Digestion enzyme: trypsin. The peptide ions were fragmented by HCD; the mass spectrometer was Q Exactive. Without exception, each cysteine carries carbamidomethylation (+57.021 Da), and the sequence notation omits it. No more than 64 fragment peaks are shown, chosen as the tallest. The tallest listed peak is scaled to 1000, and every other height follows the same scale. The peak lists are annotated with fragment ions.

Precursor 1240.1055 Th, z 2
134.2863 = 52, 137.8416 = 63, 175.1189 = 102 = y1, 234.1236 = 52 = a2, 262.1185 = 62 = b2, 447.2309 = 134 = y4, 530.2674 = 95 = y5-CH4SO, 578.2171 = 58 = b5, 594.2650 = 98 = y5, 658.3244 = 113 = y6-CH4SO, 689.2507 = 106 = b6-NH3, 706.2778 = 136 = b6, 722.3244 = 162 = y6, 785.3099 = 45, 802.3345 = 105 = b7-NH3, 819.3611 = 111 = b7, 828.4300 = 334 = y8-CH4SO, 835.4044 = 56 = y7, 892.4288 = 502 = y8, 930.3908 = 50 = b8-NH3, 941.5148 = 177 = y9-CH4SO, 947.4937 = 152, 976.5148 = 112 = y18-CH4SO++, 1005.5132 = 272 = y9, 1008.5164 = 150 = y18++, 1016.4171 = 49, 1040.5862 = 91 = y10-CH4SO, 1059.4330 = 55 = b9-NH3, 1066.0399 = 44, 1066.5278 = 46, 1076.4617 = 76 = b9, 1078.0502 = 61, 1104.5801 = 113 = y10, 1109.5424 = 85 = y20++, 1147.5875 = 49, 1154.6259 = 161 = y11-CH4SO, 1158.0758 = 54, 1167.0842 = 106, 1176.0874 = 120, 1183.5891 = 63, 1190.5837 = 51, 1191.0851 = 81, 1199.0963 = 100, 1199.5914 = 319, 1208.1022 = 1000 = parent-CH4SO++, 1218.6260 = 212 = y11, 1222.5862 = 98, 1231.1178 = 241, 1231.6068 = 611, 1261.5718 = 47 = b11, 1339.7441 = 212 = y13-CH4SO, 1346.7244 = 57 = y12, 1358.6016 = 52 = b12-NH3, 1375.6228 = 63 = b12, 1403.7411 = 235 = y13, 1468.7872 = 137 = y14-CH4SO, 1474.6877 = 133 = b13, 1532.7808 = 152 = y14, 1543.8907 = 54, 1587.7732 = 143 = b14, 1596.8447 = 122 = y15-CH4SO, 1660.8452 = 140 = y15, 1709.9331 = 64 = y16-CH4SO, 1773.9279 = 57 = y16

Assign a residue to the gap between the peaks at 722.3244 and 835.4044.
The observed gap, 113.0800, agrees with the residue mass of leucine or isoleucine (L/I), 113.0841.

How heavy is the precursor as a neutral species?
Applying (m/z − 1.00728) × 2 yields 2478.196 Da.

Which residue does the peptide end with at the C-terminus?
Arginine, R.

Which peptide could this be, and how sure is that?
NFSDNQLQEGKNVIGLQM(ox)GTNR, 99%

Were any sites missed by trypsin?
1, located after K11.

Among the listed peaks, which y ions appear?
y1, y4, y5, y6, y7, y8, y9, y10, y11, y12, y13, y14, y15, y16, y18 and y20.

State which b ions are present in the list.
b2, b5, b6, b7, b9, b11, b12, b13 and b14.